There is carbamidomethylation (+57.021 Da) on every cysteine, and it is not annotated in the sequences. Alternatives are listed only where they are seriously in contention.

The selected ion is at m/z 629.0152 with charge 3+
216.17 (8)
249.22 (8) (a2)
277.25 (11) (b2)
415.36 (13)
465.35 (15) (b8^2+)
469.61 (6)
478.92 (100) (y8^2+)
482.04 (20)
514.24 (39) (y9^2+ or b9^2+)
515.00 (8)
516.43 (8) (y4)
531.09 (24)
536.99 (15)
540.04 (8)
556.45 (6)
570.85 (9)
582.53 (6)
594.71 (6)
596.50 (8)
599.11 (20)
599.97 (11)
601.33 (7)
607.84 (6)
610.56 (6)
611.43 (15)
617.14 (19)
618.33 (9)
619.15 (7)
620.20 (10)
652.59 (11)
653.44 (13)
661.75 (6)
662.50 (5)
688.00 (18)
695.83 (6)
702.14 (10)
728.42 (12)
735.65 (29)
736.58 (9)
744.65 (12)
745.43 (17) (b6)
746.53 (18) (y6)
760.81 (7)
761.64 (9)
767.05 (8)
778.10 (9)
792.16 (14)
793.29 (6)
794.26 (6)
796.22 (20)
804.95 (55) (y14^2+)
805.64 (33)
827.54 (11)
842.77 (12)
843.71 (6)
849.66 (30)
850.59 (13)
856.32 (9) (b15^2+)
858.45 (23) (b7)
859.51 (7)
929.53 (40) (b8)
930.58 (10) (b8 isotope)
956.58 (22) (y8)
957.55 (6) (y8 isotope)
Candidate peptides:
- YIPEEILAPIETDLIR - 99%
Modifications: none; Elemental formula: C87H141N19O27; Calculated mass: 1884.0244 Da; Precursor error: -0.3 ppm; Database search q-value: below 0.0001

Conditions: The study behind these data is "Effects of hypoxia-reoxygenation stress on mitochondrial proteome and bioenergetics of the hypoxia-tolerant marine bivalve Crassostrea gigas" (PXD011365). The sample was prepared from Magallana gigas. Conditions of this sample: material: gill mitochondria; extract: phosphoprotein-enriched mitochondrial proteins. Proteins were digested with trypsin. Fragments were measured at unit resolution, so match them within 0.5 m/z.